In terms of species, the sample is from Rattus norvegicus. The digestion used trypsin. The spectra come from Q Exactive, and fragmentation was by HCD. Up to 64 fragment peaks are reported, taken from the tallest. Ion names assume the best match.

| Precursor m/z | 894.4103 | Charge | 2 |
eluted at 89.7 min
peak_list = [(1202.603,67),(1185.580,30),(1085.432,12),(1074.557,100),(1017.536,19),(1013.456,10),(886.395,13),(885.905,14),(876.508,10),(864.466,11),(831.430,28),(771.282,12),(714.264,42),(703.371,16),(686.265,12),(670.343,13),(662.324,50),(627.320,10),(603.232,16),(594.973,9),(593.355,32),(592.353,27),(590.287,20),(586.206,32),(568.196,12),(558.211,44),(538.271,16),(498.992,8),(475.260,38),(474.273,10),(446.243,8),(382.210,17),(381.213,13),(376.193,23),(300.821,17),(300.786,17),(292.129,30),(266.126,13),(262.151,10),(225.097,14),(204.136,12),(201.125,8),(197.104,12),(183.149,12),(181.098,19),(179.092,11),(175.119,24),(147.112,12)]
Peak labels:
  175.12 y1
  262.15 y2
  376.19 y3
  475.26 y4
  590.29 y5
  703.37 y6
  831.43 y7
  1017.54 y9
  1074.56 y10
  1202.60 y11
  670.34 y12++
  586.21 b5
  714.26 b6
  771.28 b7
  1085.43 b10
  1185.58 y11-NH3
  568.20 b5-H2O
  558.21 a5
  686.27 a6
  885.91 precursor-NH3++
  197.10 internal SH-CO
  225.10 internal SH
  266.13 internal HQ
Candidate peptides:
1. C[Pyro-carbamidomethyl]AFSHQGSVQLDVNSR - 70%
Observed mass: 1786.806 Da